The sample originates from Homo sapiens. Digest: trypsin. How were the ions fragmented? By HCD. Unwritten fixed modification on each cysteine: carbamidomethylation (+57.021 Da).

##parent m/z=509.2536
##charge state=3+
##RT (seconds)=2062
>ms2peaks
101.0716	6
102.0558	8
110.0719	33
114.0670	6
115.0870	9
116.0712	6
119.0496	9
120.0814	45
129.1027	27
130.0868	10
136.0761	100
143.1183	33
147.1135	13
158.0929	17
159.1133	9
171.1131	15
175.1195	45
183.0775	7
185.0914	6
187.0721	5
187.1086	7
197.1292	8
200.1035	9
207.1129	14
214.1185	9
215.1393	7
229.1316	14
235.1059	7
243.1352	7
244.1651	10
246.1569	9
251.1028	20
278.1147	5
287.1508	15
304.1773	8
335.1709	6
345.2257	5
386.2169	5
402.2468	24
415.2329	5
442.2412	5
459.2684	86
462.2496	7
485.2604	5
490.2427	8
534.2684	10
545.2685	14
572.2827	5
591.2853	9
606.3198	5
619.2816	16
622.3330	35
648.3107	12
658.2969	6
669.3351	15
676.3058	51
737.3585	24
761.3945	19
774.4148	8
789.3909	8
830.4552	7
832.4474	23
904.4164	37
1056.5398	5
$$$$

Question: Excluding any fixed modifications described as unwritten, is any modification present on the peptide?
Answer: Negative.

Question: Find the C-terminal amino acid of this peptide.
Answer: Residue: arginine (R).

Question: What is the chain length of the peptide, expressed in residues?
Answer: It contains 14 residues.

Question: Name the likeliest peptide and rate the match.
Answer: FRGEEGLDYGGVAR - 0.99

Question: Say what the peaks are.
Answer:
- imm(E), 102.0558
- imm(F), 120.0814
- imm(Y), 136.0761
- GL-CO internal, 143.1183
- y1-NH3, 158.0929
- GL internal, 171.1131
- y1, 175.1195
- GE internal, 187.0721
- GGV internal, 214.1185
- y2-NH3, 229.1316
- y2, 246.1569
- YGG internal, 278.1147
- b2-NH3, 287.1508
- b2, 304.1773
- y3, 345.2257
- y4, 402.2468
- y5-NH3, 442.2412
- y5, 459.2684
- a4, 462.2496
- b4, 490.2427
- a5, 591.2853
- b5, 619.2816
- y6, 622.3330
- a6, 648.3107
- b6-H2O, 658.2969
- b6, 676.3058
- y7, 737.3585
- a7, 761.3945
- b7, 789.3909
- b8, 904.4164

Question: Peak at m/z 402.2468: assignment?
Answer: For m/z 402.2468, the assignment is y4: the last 4 residues (GVAR), charge 1+.

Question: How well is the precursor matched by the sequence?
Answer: The theoretical m/z is 509.2513, which gives an error of +4.5 ppm.

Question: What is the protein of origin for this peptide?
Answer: E3 ubiquitin-protein ligase SMURF1 (SMURF1, Q9HCE7), residues 432 to 445 (other genes whose proteins hold it: 1).